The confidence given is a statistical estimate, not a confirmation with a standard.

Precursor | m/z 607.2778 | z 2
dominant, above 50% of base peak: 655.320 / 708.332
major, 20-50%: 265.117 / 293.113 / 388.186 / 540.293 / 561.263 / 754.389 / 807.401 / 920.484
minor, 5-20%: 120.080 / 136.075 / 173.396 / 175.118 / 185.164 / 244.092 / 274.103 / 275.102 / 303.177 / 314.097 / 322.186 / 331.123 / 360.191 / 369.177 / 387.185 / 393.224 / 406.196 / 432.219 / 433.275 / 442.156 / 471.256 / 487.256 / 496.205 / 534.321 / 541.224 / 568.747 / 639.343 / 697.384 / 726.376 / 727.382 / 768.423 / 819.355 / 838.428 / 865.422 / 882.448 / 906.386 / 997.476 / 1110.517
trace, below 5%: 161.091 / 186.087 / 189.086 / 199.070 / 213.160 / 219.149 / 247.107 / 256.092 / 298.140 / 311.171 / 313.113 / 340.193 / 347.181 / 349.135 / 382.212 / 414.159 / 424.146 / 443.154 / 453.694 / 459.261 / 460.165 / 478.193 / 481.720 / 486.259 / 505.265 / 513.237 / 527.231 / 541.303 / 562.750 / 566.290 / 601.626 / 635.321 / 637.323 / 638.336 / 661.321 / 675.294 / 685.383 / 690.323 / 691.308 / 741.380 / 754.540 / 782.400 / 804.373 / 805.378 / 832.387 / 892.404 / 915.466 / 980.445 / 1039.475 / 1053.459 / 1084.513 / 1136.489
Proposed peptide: ESDQVDFAFR, probability 99%
Monoisotopic mass: 1212.5411 Da
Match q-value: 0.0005
Precursor neutral mass: 1212.541 Da
Explained peaks:
mz,ion
655.320,y5+
754.389,y6+
540.293,y4+
997.476,y8+
442.156,b4-H2O+
393.224,y3+
331.123,int SDQ
322.186,y2+
175.118,y1+
865.422,y7-NH3+
882.448,y7+
120.080,immonium F
314.097,b3-H2O+
541.224,b5-H2O+
189.086,a2+
460.165,b4+
199.070,b2-H2O+
980.445,y8-NH3+
1084.513,y9+
313.113,int SDQ-H2O
Another precursor seems to contribute: EYLVFEEQR (2+, m/z 606.80): b2+ 293.113, y2+ 303.177, b3+ 406.196, y3+ 432.219, b4+ 505.265, y4+ 561.263, y5+ 708.332, y6+ 807.401, y7+ 920.484

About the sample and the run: Origin (species): Ferrimicrobium acidiphilum DSM 19497. Sample details: run type: fraction series; strain: DSM 19497; material: cells; fraction: basic reverse phase fraction 05. Cleavage enzyme: trypsin. Data were collected with HCD fragmentation on Orbitrap Fusion.